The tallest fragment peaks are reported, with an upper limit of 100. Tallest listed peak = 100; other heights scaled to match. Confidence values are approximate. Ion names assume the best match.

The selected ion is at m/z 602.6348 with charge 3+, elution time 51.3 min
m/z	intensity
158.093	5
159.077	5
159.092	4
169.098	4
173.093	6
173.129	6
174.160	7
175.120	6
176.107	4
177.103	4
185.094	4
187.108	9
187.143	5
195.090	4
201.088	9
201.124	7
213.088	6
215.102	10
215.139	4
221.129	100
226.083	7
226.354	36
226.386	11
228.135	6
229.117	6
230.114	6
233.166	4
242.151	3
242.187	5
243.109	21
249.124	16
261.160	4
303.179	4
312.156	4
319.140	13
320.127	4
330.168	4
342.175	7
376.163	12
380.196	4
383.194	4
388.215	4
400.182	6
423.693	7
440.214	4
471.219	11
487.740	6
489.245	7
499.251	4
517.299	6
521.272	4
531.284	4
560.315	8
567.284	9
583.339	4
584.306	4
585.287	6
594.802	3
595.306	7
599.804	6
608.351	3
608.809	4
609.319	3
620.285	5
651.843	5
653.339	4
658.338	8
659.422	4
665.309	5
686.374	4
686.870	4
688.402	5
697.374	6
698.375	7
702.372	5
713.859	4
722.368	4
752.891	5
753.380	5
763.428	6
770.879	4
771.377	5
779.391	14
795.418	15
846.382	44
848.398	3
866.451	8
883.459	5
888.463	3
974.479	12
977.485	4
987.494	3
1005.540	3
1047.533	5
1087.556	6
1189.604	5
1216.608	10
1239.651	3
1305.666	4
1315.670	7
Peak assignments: [(319.14, "y2"), (376.16, "y3"), (489.25, "y4"), (620.29, "y5"), (846.38, "y7"), (423.69, "y7^2"), (974.48, "y8"), (487.74, "y8^2"), (1087.56, "y9"), (1216.61, "y10"), (608.81, "y10^2"), (1315.67, "y11"), (658.34, "y11^2"), (722.37, "y12^2"), (779.39, "y13^2"), (249.12, "b2"), (599.80, "y10-H2O^2"), (713.86, "y12-NH3^2"), (770.88, "y13-NH3^2"), (221.13, "a2"), (342.18, "internal NQV"), (471.22, "internal NQVE"), (665.31, "internal PEMIGH"), (771.38, "y13-NH3^2+i")]
Candidates: {"TFNQVEIKPEMIGHY": "confident, 99%"}
PTMs: none
Theoretical neutral mass: 1804.8818 Da
Share of listed intensity explained: 42%
Backbone bonds with an ion: 11 of 14
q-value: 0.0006
Protein match: Small ribosomal subunit protein uS19 (RPS15, P62841)
Protein's organism: Homo sapiens
Cleavage: one end was not made by the enzyme
Stretches of unproven order: T1-F2, P9-E10, H14-Y15

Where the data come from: The sample originates from Homo sapiens. Pan-14-3-3 antibody immunoprecipitation from 1 mg lysate on protein A/G magnetic beads, on-bead trypsin digestion, C18 desalting; nanoLC C18 50 cm, 68 min gradient, Orbitrap Exploris 480, DDA HCD positive mode. Experimental condition: strain: MCF7; material: cells; extract: pan-14-3-3 immunoprecipitation. Proteolysis was carried out with trypsin. Data were collected with HCD fragmentation on Orbitrap Exploris 480.